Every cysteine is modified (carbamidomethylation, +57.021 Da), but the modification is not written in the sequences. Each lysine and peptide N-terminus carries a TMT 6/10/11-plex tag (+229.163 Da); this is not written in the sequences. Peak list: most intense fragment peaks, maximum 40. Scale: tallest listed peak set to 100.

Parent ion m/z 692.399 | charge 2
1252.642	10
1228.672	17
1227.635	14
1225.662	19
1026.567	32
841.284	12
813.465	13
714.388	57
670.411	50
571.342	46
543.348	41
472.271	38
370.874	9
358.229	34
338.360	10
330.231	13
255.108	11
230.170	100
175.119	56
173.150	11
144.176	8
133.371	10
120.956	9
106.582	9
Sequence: QNVVPAGTVNR - near certain
Chemical formula: C56[13C]4H103N18[15N]O18; Bonds covered: 5 of 10; Protein match: Serine/threonine-protein kinase LATS1 (LATS1, O95835); Position in protein: 360-370; Precursor neutral mass: 1382.783 Da; Order taken from the database: P5-N10
Ions assigned:
- 175.12: y1
- 230.17: tag ion
- 330.23: a1
- 358.23: b1
- 472.27: b2
- 543.35: a3
- 571.34: b3
- 670.41: b4
- 714.39: y7
- 813.47: y8
- 1026.57: y10

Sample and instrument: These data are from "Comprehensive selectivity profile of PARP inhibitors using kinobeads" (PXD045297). The biological material was derived from Homo sapiens. Experimental condition: material: lysate mix of HEK293, K-562, HepG2 cells and placenta; method: kinobeads pull-down, TMT labelled. The protein sample was treated with trypsin for digestion.